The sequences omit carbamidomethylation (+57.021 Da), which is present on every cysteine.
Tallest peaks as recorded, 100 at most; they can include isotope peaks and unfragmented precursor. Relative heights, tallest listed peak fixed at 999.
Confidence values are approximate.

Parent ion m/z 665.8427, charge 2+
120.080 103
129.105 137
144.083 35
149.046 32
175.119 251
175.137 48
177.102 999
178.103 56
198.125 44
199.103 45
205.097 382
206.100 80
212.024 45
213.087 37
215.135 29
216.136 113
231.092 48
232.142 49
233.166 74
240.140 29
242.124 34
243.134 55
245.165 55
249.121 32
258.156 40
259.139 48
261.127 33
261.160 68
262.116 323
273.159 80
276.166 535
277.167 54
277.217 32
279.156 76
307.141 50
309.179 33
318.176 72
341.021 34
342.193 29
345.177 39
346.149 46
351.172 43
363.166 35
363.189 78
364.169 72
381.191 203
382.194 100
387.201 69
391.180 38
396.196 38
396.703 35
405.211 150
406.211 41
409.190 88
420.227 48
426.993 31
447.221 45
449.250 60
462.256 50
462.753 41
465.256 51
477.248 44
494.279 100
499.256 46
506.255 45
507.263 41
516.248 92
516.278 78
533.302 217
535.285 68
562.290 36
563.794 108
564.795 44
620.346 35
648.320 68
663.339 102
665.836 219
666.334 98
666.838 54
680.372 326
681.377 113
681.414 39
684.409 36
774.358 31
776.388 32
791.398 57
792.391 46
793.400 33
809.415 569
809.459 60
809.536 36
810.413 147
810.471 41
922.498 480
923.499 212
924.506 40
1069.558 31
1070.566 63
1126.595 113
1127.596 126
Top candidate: GFGFIEFKETR - 99%
Modified residues: none | Molecular formula: C63H91N15O17 | Mass error: -0.7 ppm | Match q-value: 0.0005 | Observed mass: 1329.671 Da | Residues the ladder does not order: G1-F2
Fragment matches: 120.080 F immonium, 175.119 y1, 177.102 a2, 205.097 b2, 206.100 b2 13C, 233.166 internal FI-CO, 243.134 internal IE, 258.156 y2-H2O, 259.139 y2-NH3, 261.160 internal FI, 262.116 b3, 276.166 y2, 277.167 y2 13C, 381.191 a4, 382.194 a4 13C, 387.201 y3-H2O, 391.180 b4-H2O, 396.703 y6-NH3²⁺, 405.211 y3, 406.211 y3 13C, 409.190 b4, 447.221 internal GFIE, 516.278 y4-NH3, 533.302 y4, 535.285 y8²⁺, 563.794 y9²⁺, 663.339 y5-NH3, 680.372 y5, 681.377 y5 13C, 791.398 y6-H2O, 792.391 y6-NH3, 793.400 y6-NH3 13C, 809.415 y6, 810.413 y6 13C, 922.498 y7, 923.499 y7 13C, 924.506 y7 13C2, 1069.558 y8, 1126.595 y9, 1127.596 y9 13C

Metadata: Organism(s): Chlamydomonas reinhardtii. Recorded for this sample: strain: CC-503 cw92 mt+; material: cells; extract: nuclear proteins; medium: TAP medium; time: 24 h. The enzyme used for digestion was trypsin. Run on maXis.